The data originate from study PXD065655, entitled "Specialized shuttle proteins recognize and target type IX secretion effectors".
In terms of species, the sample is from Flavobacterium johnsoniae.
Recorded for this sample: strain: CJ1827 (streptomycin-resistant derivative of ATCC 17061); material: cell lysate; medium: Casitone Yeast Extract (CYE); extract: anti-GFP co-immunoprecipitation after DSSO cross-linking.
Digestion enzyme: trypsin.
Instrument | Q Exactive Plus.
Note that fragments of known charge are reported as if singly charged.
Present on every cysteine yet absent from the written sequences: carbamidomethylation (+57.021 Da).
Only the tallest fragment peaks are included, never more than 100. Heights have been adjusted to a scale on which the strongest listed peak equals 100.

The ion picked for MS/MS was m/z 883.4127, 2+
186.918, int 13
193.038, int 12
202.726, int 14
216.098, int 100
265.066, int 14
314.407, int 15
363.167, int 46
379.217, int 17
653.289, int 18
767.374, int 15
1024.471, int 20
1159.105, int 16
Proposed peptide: TNFFSQQFLDNYNK, 0.60 or none of these, 0.40
Neutral mass: 1764.811 Da
Ions assigned:
653.289: y5
216.098: b2
363.167: b3
1024.471: y8-NH3